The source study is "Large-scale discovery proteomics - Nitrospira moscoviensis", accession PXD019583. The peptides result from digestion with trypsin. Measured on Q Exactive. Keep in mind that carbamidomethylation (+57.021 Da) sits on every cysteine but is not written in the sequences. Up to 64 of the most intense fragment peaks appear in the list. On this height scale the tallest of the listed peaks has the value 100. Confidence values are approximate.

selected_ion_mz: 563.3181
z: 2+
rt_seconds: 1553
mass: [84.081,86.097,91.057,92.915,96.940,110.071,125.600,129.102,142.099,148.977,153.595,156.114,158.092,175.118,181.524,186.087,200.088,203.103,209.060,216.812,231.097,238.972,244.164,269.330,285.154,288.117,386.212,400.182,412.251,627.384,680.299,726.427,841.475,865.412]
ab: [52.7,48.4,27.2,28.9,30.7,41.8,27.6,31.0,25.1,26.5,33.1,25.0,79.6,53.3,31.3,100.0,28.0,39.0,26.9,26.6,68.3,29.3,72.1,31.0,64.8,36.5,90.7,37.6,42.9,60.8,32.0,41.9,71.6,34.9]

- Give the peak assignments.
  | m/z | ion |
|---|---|
| 175.12 | y1 |
| 386.21 | y4 |
| 627.38 | y6 |
| 841.48 | y8 |
| 186.09 | b2 |
| 285.15 | b3 |
| 400.18 | b4 |
| 158.09 | a2 |
| 84.08 | Imm-K-NH3 |
| 86.10 | Imm-L/I |

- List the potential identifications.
  1. NAVDVLKPGGR (almost certain)

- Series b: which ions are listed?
  b2, b3 and b4.